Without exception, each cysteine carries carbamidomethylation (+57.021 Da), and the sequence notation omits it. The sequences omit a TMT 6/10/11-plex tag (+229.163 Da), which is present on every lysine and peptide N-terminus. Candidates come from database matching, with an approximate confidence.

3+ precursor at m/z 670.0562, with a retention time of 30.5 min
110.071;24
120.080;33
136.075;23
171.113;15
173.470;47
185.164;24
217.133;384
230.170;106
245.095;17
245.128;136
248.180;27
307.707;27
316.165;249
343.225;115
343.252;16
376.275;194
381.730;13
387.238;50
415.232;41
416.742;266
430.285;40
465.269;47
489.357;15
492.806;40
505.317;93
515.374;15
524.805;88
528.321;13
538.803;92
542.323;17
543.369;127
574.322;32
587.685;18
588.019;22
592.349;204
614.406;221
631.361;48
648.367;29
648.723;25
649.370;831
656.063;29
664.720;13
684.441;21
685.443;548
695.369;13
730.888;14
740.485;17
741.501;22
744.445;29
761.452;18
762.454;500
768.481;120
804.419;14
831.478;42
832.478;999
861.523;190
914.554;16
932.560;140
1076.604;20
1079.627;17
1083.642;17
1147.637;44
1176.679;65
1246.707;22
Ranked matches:
1. SLIAAM[+15.9949]PFAVIGSEK [0.98]
Calculated monoisotopic mass: 2007.1480 Da
Neutral mass: 2007.147 Da
Residues whose order the peaks leave open: S1-L2
Peak assignments: 120.080 immonium F, 171.113 int AV, 217.133 int PF-CO, 230.170 tag ion, 245.095 int M[+15.9949]P, 245.128 int PF, 316.165 int PFA, 376.275 y1, 381.730 y5(2+), 415.232 int PFAV, 430.285 b2, 505.317 y2, 515.374 a3, 528.321 int PFAVI, 543.369 b3, 592.349 y3, 614.406 b4, 631.361 y4-H2O, 648.723 precursor-CH4SO(3+), 649.370 y4, 685.443 b5, 744.445 y5-H2O, 762.454 y5, 768.481 b6-CH4SO, 832.478 b6, 861.523 y6, 914.554 y7-H2O, 932.560 y7, 1076.604 b8, 1079.627 y8, 1083.642 b9-CH4SO, 1147.637 b9, 1176.679 y9, 1246.707 b10

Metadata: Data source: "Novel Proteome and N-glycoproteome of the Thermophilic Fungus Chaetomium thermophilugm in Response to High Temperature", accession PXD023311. Organism of origin: Thermochaetoides thermophila. Recorded for this sample: strain: CGMCC 3.17990; material: mycelium; medium: CCM medium; time: 3 days growth; temperature: 30, 50 and 55 °C mixed in one TMT set; fraction: 9. Digestion: trypsin. Instrument: Q Exactive Plus, HCD.